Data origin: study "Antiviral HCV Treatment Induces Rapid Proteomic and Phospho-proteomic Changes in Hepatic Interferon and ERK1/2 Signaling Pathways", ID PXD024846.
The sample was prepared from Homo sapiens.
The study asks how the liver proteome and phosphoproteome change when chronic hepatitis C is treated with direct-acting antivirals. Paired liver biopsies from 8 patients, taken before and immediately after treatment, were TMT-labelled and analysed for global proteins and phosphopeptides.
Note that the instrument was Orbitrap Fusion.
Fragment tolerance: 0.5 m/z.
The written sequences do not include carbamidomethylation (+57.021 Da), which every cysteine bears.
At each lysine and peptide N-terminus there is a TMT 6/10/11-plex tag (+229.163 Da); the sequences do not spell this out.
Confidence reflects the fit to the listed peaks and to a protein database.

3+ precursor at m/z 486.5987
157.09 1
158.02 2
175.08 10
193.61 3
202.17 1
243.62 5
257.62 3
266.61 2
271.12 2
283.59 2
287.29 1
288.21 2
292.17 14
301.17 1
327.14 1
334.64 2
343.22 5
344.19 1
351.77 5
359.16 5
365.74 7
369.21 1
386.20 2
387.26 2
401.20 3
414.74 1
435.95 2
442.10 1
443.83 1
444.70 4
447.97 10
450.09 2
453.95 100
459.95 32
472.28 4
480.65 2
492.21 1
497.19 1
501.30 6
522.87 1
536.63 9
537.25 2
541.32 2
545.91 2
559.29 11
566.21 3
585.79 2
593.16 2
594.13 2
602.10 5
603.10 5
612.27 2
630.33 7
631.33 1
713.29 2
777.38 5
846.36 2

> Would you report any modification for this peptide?
Yes: phosphorylation on S3.

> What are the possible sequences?
RQS(ph)FASLALR, 99%

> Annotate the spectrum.
453.95 precursor-H3PO4^3
292.17 b3-H3PO4^2
559.29 y5
175.08 y1
536.63 y9^2 or b8-H3PO4^2
365.74 b4-H3PO4^2
630.33 y6
501.30 b7-H3PO4^2
777.38 y7
359.16 y3
472.28 y4
444.70 b6-H3PO4^2
257.62 b2^2
193.61 b1^2
401.20 b5-H3PO4^2
593.16 b9-H3PO4^2
846.36 y8-H3PO4
386.20 b1
631.33 y6 M+1

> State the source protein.
Ankyrin-3 (ANK3, Q12955), residues 1457 to 1466.

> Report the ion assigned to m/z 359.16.
At m/z 359.16 the ion is y3, which denotes the last 3 residues (ALR), charge 1+.

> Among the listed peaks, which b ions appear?
b1 and b2.